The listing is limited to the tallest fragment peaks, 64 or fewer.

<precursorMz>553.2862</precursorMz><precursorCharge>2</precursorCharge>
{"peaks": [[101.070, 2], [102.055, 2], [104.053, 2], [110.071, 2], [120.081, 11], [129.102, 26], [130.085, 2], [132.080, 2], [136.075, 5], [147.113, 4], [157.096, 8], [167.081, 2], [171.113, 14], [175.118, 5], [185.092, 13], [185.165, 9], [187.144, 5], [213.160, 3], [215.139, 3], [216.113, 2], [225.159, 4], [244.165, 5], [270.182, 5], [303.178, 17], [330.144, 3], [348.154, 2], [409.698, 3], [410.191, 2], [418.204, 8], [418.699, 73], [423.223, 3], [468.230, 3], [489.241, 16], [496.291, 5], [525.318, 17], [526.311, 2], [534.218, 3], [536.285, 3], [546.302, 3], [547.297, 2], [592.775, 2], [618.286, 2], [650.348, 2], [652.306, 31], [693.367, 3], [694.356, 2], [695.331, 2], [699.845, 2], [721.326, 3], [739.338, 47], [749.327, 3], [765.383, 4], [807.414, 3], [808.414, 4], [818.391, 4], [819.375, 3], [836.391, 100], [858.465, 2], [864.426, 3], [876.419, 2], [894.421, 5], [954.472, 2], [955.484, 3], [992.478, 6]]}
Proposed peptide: LGVPSYADAGR (very strong, 99%)
PTMs: none | Molecular formula: C48H76N14O16 | Calculated mass: 1104.5564 Da | Share of listed intensity explained: 72% | Protein: Cytochrome c class I (Celly_1860, F0RCI6) | Location: 130-140 | Taxon: Cellulophaga lytica | Observed mass: 1104.558 Da | Order taken from the database: A9-G10
Marked peaks: y1 (175.118); y3 (303.178); y4 (418.204); y5 (489.241); y6 (652.306); y7 (739.338); y8 (836.391); y8 2+ (418.699); y9 2+ (468.230); y10 (992.478); b2 (171.113); b3 (270.182); y7-H2O (721.326); y8-H2O 2+ (409.698); internal-GV-CO (129.102); internal-GV (157.096); internal-PS-H2O (167.081); internal-PS (185.092); internal-PSY-H2O (330.144); internal-PSY (348.154); internal-PSYAD (534.218); immonium Y (136.075)

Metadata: Species listed for the study: Cellulophaga lytica and Pseudosulfitobacter pseudonitzschiae. Experimental condition: material: cells from agar colonies; medium: RMAR agar (1.2% agar). enzyme=trypsin. The peptide ions were fragmented by HCD; the mass spectrometer was Orbitrap Exploris 480.